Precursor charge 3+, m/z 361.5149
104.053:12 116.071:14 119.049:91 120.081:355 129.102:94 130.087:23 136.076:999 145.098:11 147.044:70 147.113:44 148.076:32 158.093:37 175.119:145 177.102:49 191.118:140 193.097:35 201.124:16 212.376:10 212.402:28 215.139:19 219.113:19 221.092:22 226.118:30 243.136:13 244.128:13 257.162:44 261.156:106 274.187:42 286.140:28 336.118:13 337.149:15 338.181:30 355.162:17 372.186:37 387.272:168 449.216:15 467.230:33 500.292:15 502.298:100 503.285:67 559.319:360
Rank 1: QKDIMEYR
Match confidence: 95%
Formula: C46H75N13O15S | Theoretical neutral mass: 1081.5226 Da | Explained intensity: 51% | Bonds covered: 6 of 7 | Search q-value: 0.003 | From protein: Succinate--CoA ligase [ADP-forming] subunit beta (sucC, P80886) | Location: 226-233 | Stretches of unproven order: Q1-K2
Assigned peaks: 136.076 = imm Y, 120.081 = b2-H2O++, 175.119 = y1, 257.162 = b2, 372.186 = b3, 158.093 = y1-NH3, 467.230 = y3, 338.181 = y2, 355.162 = b3-NH3, 449.216 = y3-H2O, 243.136 = b4++, 244.128 = internal KD, 104.053 = imm M

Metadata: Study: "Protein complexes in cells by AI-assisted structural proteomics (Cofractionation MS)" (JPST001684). Organism(s): Bacillus subtilis subsp. subtilis str. 168. The sample: strain: 168. The digestion used trypsin. Mass spectrometer: Q Exactive.